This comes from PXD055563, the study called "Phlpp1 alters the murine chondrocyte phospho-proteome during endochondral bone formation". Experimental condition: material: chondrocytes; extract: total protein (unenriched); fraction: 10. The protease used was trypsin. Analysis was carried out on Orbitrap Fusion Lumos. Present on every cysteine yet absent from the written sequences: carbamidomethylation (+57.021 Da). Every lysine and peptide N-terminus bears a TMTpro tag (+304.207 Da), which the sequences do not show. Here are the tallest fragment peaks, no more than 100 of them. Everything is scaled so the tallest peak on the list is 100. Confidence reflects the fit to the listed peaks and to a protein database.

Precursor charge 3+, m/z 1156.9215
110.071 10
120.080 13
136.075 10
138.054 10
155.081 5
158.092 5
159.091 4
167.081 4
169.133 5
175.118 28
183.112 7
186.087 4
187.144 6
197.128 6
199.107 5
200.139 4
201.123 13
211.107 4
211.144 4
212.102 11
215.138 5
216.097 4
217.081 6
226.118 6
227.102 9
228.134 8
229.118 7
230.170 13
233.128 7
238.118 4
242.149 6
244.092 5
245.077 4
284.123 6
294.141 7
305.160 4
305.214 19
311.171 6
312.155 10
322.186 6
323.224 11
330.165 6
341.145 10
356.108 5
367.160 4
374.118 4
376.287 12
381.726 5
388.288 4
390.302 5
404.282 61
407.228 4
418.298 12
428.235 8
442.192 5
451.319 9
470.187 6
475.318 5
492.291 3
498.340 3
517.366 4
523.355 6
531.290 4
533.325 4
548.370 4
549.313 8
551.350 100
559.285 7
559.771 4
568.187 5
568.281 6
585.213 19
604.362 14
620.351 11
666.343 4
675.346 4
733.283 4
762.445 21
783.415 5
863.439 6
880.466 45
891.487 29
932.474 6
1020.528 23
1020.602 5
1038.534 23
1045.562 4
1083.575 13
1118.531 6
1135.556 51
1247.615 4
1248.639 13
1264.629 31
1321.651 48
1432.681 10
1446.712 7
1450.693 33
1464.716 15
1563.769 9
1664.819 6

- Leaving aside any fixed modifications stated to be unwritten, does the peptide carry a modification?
  No, none.

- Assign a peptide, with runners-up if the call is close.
  VFPNEEDLTDLQVTIEGPEGTPYAGGLFR
How sure: very high, 99%
Lower-ranked matches: none in contention

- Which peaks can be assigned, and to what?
  120.080 imm F | 136.075 imm Y | 155.081 GP internal | 158.092 y1-NH3 | 175.118 y1 | 183.112 VT-H2O internal | 186.087 AGG internal | 187.144 LT-CO internal | 197.128 LT-H2O internal | 199.107 TP internal | 200.139 QV-CO internal | 201.123 VT internal | 212.102 PN internal | 215.138 LT internal | 216.097 NE-CO internal | 217.081 TD internal | 227.102 PE internal | 228.134 QV internal | 229.118 DL internal | 242.149 LQ internal | 244.092 NE internal | 245.077 ED internal | 284.123 EGP internal | 305.160 y2-NH3 | 305.214 whole tag | 312.155 DLT-H2O internal | 322.186 y2 | 330.165 DLT internal | 341.145 PNE internal | 356.108 EED-H2O internal | 374.118 EED internal | 376.287 a1 | 404.282 b1 | 470.187 PNEE internal | 492.291 y4 | 523.355 a2 | 549.313 y5 | 551.350 b2 | 559.285 PYAGGL internal | 585.213 PNEED internal | 620.351 y6 | 762.445 b4 | 783.415 y7 | 863.439 y8-NH3 | 880.466 y8 | 891.487 b5 | 1020.528 b6 | 1038.534 y10 | 1118.531 b7-NH3 | 1135.556 b7 | 1248.639 b8 | 1264.629 y12 | 1321.651 y13 | 1432.681 y14-H2O | 1446.712 b10-H2O | 1450.693 y14 | 1464.716 b10 | 1563.769 y15 | 1664.819 y16

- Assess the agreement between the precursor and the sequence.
  The calculated m/z equals 1156.9213; accordingly, the error equals +0.2 ppm.

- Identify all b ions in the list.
  b1, b2, b4, b5, b6, b7, b8 and b10.

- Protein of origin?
  Ubiquitin-conjugating enzyme E2 S (Ube2s, Q921J4), residues 33 to 61 (not unique: other genes encoding it, 1).